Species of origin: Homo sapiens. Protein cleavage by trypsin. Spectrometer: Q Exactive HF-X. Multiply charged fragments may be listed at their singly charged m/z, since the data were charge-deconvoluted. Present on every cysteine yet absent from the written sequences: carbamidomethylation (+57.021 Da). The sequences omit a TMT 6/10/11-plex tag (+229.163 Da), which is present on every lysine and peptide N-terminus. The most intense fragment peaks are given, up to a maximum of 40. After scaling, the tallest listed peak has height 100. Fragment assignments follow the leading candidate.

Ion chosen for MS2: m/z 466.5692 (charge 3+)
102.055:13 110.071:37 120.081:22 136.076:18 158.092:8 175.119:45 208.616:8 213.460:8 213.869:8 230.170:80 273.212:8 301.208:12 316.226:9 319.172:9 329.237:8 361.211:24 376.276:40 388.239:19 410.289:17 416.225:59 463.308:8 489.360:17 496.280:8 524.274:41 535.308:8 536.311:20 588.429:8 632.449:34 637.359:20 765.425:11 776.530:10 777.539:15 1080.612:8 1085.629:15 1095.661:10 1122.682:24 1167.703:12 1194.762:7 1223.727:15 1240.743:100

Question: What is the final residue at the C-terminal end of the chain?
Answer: Residue: arginine (R).

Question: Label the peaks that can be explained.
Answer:
175.119  y1
319.172  y3
416.225  y4
208.616  y4 2+
361.211  b1
524.274  b2
637.359  b3
158.092  y1-NH3
496.280  a2
102.055  immonium E
136.076  immonium Y
230.170  tag ion

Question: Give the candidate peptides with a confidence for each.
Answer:
1) MYLETDPSGR (0.99)

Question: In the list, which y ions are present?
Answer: y1, y3 and y4.

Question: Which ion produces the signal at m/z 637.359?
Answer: m/z 637.359 represents b3, namely the first 3 residues (MYL), charge 1+.

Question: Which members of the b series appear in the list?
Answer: b1, b2 and b3.